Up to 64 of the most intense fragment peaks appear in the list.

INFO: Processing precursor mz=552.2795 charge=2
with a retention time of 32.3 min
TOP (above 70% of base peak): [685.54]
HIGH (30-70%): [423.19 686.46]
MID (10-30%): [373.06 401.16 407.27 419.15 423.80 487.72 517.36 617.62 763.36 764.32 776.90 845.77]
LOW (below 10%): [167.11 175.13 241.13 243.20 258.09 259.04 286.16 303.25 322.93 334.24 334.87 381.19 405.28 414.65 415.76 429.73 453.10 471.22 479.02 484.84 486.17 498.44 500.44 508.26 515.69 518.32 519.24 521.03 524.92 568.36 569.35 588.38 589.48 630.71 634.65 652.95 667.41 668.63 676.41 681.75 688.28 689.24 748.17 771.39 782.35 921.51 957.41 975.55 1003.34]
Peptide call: EEC(cam)PATLRK
Confidence: 0.99
Modified residues: carbamidomethylation on C3
Elemental formula: C45H78N14O16S
Theoretical neutral mass: 1102.5441 Da
Precursor error: +0.3 ppm
Explained intensity: 50%
Bonds covered: 7 of 8
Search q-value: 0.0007
Protein match: Zinc-alpha-2-glycoprotein (AZGP1, P25311)
Location: 184-192
Organism: Homo sapiens
Termini: one end was not made by the enzyme
Order not fixed by the main ion series: R8-K9
Assignments: 241.13 b2-H2O | 259.04 b2 | 303.25 y2 | 334.24 y6-H2O 2+ | 401.16 b3-H2O | 419.15 b3 | 423.19 y7 2+ | 487.72 y8 2+ | 500.44 y4-NH3 | 517.36 y4 | 588.38 y5 | 667.41 y6-H2O | 685.54 y6 | 686.46 y6 iso1 | 688.28 b6 | 689.24 b6 iso1

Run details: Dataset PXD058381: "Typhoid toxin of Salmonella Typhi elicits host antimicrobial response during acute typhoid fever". Sample from Homo sapiens. Plasma proteomics of human participants challenged with wild-type toxigenic or toxin-negative Salmonella Typhi, compared with uninfected baseline samples. The study asks which host proteins are released in response to typhoid toxin during bacteraemia. Recorded for this sample: material: blood plasma, immunodepleted of 14 abundant proteins. Digest: trypsin. Fragmentation was carried out by CID, with LTQ Orbitrap Elite as the instrument. MS2 resolution: low (0.5 m/z tolerance).